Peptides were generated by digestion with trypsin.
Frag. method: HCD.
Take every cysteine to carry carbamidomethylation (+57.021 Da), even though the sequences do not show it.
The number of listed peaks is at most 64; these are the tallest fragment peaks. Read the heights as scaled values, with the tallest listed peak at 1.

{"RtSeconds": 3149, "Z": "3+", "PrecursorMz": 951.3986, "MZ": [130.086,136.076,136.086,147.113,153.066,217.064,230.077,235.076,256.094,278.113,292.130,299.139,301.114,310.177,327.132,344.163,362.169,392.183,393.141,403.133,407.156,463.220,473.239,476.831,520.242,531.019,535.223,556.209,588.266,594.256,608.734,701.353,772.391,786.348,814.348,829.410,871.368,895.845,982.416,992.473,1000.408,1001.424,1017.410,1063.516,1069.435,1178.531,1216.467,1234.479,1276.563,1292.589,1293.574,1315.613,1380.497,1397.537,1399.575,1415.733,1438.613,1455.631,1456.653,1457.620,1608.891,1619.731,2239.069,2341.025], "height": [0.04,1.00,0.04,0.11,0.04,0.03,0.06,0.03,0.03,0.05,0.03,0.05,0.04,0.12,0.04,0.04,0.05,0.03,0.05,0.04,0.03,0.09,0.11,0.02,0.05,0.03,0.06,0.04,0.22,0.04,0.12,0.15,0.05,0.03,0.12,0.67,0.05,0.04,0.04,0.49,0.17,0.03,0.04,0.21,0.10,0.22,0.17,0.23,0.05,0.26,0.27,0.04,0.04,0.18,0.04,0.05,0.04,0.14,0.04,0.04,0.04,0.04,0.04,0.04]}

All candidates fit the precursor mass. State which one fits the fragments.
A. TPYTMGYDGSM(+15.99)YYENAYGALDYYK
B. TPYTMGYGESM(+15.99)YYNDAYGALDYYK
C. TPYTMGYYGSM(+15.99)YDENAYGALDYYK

Option B.

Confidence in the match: high
Explained peaks:
130.086 y1-NH3
136.076 Y immonium
147.113 y1
217.064 internal-SM(+15.99)-H2O
230.077 internal-ND
235.076 internal-SM(+15.99)
278.113 internal-YN
292.130 internal-AYG
299.139 internal-YY-CO
301.114 internal-NDA
310.177 y2
327.132 internal-YY
344.163 b3-H2O
362.169 b3
392.183 internal-LDY
393.141 internal-YND
407.156 internal-GYGE
463.220 b4
473.239 y3
556.209 internal-YYND
588.266 y4
594.256 b5
701.353 y5
772.391 y6
786.348 a7
814.348 b7
829.410 y7
871.368 b8
992.473 y8
1000.408 b9
1063.516 y9
1069.435 b10-H2O
1178.531 y10
1216.467 b11-H2O
1234.479 b11
1292.589 y11
1397.537 b12
1438.613 y12-NH3
1455.631 y12